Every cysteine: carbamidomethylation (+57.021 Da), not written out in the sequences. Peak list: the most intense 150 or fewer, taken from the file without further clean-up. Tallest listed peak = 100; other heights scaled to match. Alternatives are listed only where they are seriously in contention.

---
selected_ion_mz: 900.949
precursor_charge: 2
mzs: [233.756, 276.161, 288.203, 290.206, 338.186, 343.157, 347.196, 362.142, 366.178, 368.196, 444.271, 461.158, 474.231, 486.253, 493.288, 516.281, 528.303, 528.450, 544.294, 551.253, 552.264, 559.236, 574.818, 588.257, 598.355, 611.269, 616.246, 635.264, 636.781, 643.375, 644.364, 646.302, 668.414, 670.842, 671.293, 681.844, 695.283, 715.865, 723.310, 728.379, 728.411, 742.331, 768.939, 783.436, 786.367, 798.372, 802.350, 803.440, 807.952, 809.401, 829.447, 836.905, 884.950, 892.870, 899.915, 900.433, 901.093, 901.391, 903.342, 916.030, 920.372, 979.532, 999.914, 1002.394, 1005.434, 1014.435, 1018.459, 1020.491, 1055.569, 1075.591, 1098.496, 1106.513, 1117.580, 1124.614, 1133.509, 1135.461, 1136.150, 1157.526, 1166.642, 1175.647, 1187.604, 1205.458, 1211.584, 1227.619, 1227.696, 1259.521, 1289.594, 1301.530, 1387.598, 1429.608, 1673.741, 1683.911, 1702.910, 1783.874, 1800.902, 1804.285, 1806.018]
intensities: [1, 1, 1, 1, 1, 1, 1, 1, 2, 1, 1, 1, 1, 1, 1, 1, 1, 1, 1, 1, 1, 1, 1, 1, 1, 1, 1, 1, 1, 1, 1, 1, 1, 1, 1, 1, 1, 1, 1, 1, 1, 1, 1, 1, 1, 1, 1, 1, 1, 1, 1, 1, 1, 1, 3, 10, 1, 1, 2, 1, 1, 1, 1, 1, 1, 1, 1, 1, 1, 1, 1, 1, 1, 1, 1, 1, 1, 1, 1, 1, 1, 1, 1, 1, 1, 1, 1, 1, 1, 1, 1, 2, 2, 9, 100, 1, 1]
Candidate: IVALDRDFHVHCYR
Match confidence: 0.90
Chemical formula: C80H121N25O21S
Theoretical neutral mass: 1799.8890 Da
Backbone bonds with an ion: 5 of 13
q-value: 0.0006
Protein: Lipoma-preferred partner (LPP, Q93052)
Protein positions: 555-568
Order taken from the database: I1-D5, F8-V10, H11-C12, Y13-R14
Ion assignments: 338.186 (y2), 635.264 (y4), 1018.459 (y7), 1133.509 (y8), 1289.594 (y9), 668.414 (b6), 783.436 (b7), 1166.642 (b10), 636.781 (y9-17^2+), 1387.598 (y10-17), 786.367 (y12-17^2+), 574.818 (b10-18^2+), 1800.902 (precursor)

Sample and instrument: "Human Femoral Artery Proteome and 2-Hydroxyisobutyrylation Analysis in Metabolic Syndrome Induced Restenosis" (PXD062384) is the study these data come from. Sample: Homo sapiens. The peptides result from digestion with trypsin. Source instrument: timsTOF Pro. Peaks come from MaxQuant's processed lists, in which most multiply charged fragments are given as 1+.